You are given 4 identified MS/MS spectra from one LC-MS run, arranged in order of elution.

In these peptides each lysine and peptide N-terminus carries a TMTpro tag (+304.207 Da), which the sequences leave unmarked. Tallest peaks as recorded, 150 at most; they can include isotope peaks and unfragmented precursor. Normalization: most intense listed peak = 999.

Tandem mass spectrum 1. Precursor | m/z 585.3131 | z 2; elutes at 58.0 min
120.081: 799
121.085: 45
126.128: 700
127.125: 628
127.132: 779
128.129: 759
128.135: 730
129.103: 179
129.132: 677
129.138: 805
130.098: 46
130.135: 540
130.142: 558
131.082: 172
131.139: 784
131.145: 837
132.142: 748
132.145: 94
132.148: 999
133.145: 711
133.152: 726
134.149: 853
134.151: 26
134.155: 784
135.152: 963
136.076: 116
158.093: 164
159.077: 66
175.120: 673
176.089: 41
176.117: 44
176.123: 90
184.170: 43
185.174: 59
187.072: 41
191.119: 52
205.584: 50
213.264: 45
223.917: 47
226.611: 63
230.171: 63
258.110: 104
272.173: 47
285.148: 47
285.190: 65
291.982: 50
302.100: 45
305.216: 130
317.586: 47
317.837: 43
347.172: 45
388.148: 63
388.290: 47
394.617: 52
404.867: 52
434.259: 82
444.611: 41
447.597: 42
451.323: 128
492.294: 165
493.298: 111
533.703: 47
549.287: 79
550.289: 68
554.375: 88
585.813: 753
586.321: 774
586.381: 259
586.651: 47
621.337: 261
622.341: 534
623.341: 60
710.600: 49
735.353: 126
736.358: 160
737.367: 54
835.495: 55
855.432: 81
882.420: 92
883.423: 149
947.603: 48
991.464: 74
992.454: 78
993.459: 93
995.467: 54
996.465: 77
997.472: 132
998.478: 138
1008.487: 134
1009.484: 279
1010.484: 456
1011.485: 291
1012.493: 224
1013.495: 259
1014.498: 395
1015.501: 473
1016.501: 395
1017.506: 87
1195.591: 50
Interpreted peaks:
| m/z | ion |
|---|---|
| 175.120 | y(1) |
| 492.294 | y(4) |
| 621.337 | y(5) |
| 434.259 | b(1) |
| 549.287 | b(2) |
| 735.353 | b(4) |
| 882.420 | b(5) |
| 158.093 | y(1)-NH3 |
| 302.100 | int. DEG |
| 120.081 | Imm-F |
| 305.216 | cleaved tag |
| 126.128 | reporter ion |
| 127.125 | reporter ion |
| 127.132 | reporter ion |
| 128.129 | reporter ion |
| 128.135 | reporter ion |
| 129.132 | reporter ion |
| 129.138 | reporter ion |
| 130.135 | reporter ion |
| 130.142 | reporter ion |
| 131.139 | reporter ion |
| 131.145 | reporter ion |
| 132.142 | reporter ion |
| 132.145 | reporter ion |
| 132.148 | reporter ion |
| 133.145 | reporter ion |
| 133.152 | reporter ion |
| 134.149 | reporter ion |
| 134.151 | reporter ion |
| 134.155 | reporter ion |
| 135.152 | reporter ion |
| 121.085 | Imm-F isotope |
| 176.123 | y(1) isotope |
| 493.298 | y(4) isotope |
Sequence: EDEGFLR
Match probability: 98%
PTMs: only the fixed ones
Calculated mass: 1168.6049 Da
Intensity explained: 65%
Bond coverage: 6 of 6

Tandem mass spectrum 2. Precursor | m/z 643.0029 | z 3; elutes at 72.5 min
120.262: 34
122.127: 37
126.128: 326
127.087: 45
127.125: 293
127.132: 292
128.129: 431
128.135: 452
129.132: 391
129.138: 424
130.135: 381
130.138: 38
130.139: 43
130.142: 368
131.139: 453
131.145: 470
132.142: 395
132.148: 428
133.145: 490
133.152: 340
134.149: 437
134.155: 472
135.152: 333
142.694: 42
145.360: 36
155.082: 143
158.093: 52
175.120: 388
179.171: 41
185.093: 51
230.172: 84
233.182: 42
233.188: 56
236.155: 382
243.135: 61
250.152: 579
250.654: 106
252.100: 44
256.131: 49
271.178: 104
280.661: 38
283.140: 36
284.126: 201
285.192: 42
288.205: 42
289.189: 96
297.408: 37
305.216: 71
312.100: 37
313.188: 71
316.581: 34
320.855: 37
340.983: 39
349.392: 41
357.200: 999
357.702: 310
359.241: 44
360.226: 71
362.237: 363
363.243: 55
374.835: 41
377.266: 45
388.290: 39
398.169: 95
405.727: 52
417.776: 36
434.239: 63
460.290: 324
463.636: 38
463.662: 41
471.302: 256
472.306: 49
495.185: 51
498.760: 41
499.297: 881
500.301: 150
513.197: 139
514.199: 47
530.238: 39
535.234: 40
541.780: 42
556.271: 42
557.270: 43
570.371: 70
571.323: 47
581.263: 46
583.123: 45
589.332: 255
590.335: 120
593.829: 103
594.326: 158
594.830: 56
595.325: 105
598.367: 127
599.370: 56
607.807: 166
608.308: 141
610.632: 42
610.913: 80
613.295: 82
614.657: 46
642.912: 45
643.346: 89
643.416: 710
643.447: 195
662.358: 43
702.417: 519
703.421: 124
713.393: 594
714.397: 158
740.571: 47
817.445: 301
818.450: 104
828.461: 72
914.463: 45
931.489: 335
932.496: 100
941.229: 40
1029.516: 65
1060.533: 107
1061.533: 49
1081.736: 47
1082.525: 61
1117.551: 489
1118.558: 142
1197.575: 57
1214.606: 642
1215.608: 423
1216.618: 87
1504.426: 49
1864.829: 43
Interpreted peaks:
| m/z | ion |
|---|---|
| 175.120 | y(1) |
| 288.205 | y(2) |
| 359.241 | y(3) |
| 460.290 | y(4) |
| 589.332 | y(5) |
| 702.417 | y(6) |
| 817.445 | y(7) |
| 931.489 | y(8) |
| 1060.533 | y(9) |
| 1117.551 | y(10) |
| 1214.606 | y(11) |
| 607.807 | y(11)++ |
| 362.237 | b(1) |
| 499.297 | b(2) |
| 250.152 | b(2)++ |
| 598.367 | b(3) |
| 713.393 | b(4) |
| 357.200 | b(4)++ |
| 405.727 | b(5)++ |
| 434.239 | b(6)++ |
| 498.760 | b(7)++ |
| 613.295 | b(9)++ |
| 158.093 | y(1)-NH3 |
| 271.178 | y(2)-NH3 |
| 571.323 | y(5)-H2O |
| 914.463 | y(8)-NH3 |
| 1197.575 | y(11)-NH3 |
| 471.302 | a(2) |
| 570.371 | a(3) |
| 127.087 | int. PG-CO |
| 155.082 | int. PG |
| 243.135 | int. LE |
| 284.126 | int. PGE |
| 398.169 | int. PGEN |
| 513.197 | int. PGEND |
| 305.216 | cleaved tag |
| 126.128 | reporter ion |
| 127.125 | reporter ion |
| 127.132 | reporter ion |
| 128.129 | reporter ion |
| 128.135 | reporter ion |
| 129.132 | reporter ion |
| 129.138 | reporter ion |
| 130.135 | reporter ion |
| 130.138 | reporter ion |
| 130.139 | reporter ion |
| 130.142 | reporter ion |
| 131.139 | reporter ion |
| 131.145 | reporter ion |
| 132.142 | reporter ion |
| 132.148 | reporter ion |
| 133.145 | reporter ion |
| 133.152 | reporter ion |
| 134.149 | reporter ion |
| 134.155 | reporter ion |
| 135.152 | reporter ion |
| 250.654 | b(2)++ isotope |
| 357.702 | b(4)++ isotope |
| 363.243 | b(1) isotope |
| 472.306 | a(2) isotope |
| 500.301 | b(2) isotope |
| 514.199 | int. PGEND isotope |
| 590.335 | y(5) isotope |
| 599.370 | b(3) isotope |
| 608.308 | y(11)++ isotope |
| 703.421 | y(6) isotope |
| 714.397 | b(4) isotope |
| 818.450 | y(7) isotope |
| 932.496 | y(8) isotope |
| 1061.533 | y(9) isotope |
| 1118.558 | y(10) isotope |
| 1215.608 | y(11) isotope |
| 1216.618 | y(11) 2nd isotope |
Sequence: GHVDPGENDLETALR
Match probability: 99%
PTMs: only the fixed ones
Calculated mass: 1925.9768 Da
Intensity explained: 81%
Bond coverage: 14 of 14

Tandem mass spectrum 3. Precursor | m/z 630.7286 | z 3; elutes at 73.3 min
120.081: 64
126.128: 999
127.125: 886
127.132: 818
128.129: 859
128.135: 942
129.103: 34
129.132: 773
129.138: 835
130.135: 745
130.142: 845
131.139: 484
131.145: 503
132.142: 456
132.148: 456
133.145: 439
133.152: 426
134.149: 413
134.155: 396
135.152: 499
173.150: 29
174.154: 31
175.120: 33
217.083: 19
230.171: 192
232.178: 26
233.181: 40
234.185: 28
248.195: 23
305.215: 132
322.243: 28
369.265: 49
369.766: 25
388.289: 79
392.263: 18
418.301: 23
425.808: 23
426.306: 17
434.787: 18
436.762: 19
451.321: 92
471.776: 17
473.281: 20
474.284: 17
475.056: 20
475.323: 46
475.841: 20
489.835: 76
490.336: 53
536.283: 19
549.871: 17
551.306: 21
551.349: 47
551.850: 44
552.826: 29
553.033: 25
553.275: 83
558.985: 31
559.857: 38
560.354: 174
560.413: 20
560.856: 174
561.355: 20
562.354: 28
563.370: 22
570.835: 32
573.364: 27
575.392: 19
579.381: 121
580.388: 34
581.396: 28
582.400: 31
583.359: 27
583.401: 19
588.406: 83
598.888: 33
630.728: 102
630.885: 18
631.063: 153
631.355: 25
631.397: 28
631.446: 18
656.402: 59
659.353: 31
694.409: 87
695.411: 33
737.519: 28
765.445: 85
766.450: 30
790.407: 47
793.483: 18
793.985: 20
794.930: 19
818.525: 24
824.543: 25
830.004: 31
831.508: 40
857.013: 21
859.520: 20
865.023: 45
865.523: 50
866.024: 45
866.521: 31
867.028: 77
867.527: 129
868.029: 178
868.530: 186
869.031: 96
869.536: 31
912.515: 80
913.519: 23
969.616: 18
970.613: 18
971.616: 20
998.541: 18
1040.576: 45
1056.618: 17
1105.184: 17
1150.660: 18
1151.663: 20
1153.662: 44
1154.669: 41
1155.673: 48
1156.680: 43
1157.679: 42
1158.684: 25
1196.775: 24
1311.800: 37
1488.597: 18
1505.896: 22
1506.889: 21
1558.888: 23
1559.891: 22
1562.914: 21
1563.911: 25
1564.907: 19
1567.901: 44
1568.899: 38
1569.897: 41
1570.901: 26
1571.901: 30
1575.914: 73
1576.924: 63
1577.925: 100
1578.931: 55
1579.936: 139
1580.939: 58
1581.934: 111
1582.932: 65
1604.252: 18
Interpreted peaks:
| m/z | ion |
|---|---|
| 451.321 | y(1) |
| 579.381 | y(2) |
| 694.409 | y(3) |
| 765.445 | y(4) |
| 912.515 | y(5) |
| 1040.576 | y(6) |
| 1153.662 | y(7) |
| 737.519 | b(1) |
| 369.265 | b(1)++ |
| 425.808 | b(2)++ |
| 489.835 | b(3)++ |
| 563.370 | b(4)++ |
| 1196.775 | b(5) |
| 598.888 | b(5)++ |
| 1311.800 | b(6) |
| 656.402 | b(6)++ |
| 562.354 | y(2)-NH3 |
| 630.728 | p+++ |
| 120.081 | Imm-F |
| 305.215 | cleaved tag |
| 126.128 | reporter ion |
| 127.125 | reporter ion |
| 127.132 | reporter ion |
| 128.129 | reporter ion |
| 128.135 | reporter ion |
| 129.132 | reporter ion |
| 129.138 | reporter ion |
| 130.135 | reporter ion |
| 130.142 | reporter ion |
| 131.139 | reporter ion |
| 131.145 | reporter ion |
| 132.142 | reporter ion |
| 132.148 | reporter ion |
| 133.145 | reporter ion |
| 133.152 | reporter ion |
| 134.149 | reporter ion |
| 134.155 | reporter ion |
| 135.152 | reporter ion |
| 369.766 | b(1)++ isotope |
| 426.306 | b(2)++ isotope |
| 490.336 | b(3)++ isotope |
| 580.388 | y(2) isotope |
| 631.063 | p+++ isotope |
| 631.397 | p+++ 2nd isotope |
| 695.411 | y(3) isotope |
| 766.450 | y(4) isotope |
| 913.519 | y(5) isotope |
| 1154.669 | y(7) isotope |
| 1155.673 | y(7) 2nd isotope |
| 1156.680 | y(7) 3rd isotope |
Sequence: KIQFADQK
Match probability: 99%
PTMs: only the fixed ones
Calculated mass: 1889.1556 Da
Intensity explained: 76%
Bond coverage: 7 of 7

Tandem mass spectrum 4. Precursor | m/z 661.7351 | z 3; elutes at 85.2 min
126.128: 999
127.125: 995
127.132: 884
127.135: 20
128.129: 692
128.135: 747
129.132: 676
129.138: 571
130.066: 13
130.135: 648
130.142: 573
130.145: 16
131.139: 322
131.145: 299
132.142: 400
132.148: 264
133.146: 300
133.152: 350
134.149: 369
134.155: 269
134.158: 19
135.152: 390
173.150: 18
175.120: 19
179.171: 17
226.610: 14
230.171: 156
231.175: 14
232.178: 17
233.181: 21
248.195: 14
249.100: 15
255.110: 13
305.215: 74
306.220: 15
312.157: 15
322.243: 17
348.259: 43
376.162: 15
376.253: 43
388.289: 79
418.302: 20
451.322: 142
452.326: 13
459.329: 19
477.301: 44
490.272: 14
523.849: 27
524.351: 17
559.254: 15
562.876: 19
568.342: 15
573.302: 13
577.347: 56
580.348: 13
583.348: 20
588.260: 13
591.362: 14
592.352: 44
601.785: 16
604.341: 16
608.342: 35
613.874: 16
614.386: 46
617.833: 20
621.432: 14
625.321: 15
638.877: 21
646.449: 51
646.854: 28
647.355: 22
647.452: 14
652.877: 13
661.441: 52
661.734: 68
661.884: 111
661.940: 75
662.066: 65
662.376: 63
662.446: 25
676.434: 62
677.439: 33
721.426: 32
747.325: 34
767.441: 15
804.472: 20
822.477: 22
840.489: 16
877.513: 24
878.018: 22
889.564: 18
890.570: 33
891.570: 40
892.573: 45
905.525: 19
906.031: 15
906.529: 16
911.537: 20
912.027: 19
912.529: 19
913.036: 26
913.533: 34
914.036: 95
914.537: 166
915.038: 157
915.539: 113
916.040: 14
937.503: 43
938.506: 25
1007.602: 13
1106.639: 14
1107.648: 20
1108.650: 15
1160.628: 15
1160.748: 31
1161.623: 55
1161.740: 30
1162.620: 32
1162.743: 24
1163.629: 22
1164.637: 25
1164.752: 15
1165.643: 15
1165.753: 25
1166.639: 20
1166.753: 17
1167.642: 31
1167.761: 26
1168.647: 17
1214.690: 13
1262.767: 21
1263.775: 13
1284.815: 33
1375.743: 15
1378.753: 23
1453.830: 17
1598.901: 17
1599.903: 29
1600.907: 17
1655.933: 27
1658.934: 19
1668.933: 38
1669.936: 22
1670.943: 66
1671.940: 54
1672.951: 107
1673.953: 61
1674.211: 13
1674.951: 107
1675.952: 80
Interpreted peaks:
| m/z | ion |
|---|---|
| 451.322 | y(1) |
| 614.386 | y(2) |
| 523.849 | y(3)++ |
| 1262.767 | y(5) |
| 804.472 | y(8)++ |
| 376.253 | b(1) |
| 477.301 | b(2) |
| 608.342 | b(3) |
| 721.426 | b(4) |
| 822.477 | b(5) |
| 937.503 | b(6) |
| 348.259 | a(1) |
| 580.348 | a(3) |
| 661.734 | p+++ |
| 305.215 | cleaved tag |
| 126.128 | reporter ion |
| 127.125 | reporter ion |
| 127.132 | reporter ion |
| 127.135 | reporter ion |
| 128.129 | reporter ion |
| 128.135 | reporter ion |
| 129.132 | reporter ion |
| 129.138 | reporter ion |
| 130.135 | reporter ion |
| 130.142 | reporter ion |
| 130.145 | reporter ion |
| 131.139 | reporter ion |
| 131.145 | reporter ion |
| 132.142 | reporter ion |
| 132.148 | reporter ion |
| 133.146 | reporter ion |
| 133.152 | reporter ion |
| 134.149 | reporter ion |
| 134.155 | reporter ion |
| 134.158 | reporter ion |
| 135.152 | reporter ion |
| 306.220 | cleaved tag isotope |
| 452.326 | y(1) isotope |
| 524.351 | y(3)++ isotope |
| 662.066 | p+++ isotope |
| 938.506 | b(6) isotope |
| 1263.775 | y(5) isotope |
Sequence: ATMLTDKYK
Match probability: 99%
PTMs: only the fixed ones
Calculated mass: 1982.1692 Da
Intensity explained: 75%
Bond coverage: 8 of 8

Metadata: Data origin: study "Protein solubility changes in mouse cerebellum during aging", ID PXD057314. Derived from Mus musculus. Recorded for this sample: run type: fraction series; material: cerebellum; fraction: 30. The proteins underwent trypsin digestion. Fragmentation: HCD; instrument: Orbitrap Exploris 480.